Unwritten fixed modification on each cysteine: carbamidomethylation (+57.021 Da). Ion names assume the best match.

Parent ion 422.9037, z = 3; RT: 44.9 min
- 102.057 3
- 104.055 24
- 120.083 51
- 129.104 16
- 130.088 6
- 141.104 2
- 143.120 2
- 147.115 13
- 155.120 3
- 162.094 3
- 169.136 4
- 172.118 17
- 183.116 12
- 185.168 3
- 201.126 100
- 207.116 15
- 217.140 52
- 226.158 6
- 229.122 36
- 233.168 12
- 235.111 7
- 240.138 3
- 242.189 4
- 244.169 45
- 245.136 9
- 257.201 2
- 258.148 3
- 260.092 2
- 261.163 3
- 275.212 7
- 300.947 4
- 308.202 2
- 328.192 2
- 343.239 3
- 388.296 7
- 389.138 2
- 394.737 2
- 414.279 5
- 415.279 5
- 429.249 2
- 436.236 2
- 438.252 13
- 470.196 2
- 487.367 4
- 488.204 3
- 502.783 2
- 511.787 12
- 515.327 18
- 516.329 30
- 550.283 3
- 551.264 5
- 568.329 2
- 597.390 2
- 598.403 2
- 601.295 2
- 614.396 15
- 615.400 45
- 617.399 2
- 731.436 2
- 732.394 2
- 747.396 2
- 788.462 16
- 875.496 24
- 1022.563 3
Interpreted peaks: {"217.140": "a(2)", "120.083": "immonium F", "875.496": "y(8)", "104.055": "immonium M", "129.104": "y(1)-H2O", "788.462": "y(7)", "147.115": "y(1)", "438.252": "y(8)(2+)", "511.787": "y(9)(2+)", "245.136": "b(2)", "388.296": "y(3)", "275.212": "y(2)", "130.088": "y(1)-NH3", "487.367": "y(4)", "102.057": "immonium E", "1022.563": "y(9)", "394.737": "y(7)(2+)", "502.783": "y(9)-H2O(2+)", "260.092": "int. SGD", "568.329": "y(10)(2+)", "389.138": "int. SGDE", "429.249": "y(8)-H2O(2+)", "257.201": "y(2)-H2O", "598.403": "y(5)-H2O", "731.436": "y(6)"}
Leading candidate: MLFSGDEVLKK, probability 99%
Modifications: none
Calculated mass: 1265.6690 Da
Matched intensity: 39%
Cleavages seen: 9 of 10
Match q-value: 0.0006
Protein: ABC transporter ATP-binding protein (ykpA, A0A1D2KY73)
Protein positions: 426-436
Residues the ladder does not order: D6-E7

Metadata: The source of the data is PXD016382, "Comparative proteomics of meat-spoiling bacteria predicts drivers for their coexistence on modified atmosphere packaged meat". The sample: material: bacterial cells; medium: meat simulation medium; time: exponential growth phase. Digestion protease: trypsin. Mass spectrometer: Q Exactive HF-X. Fragmentation method: HCD.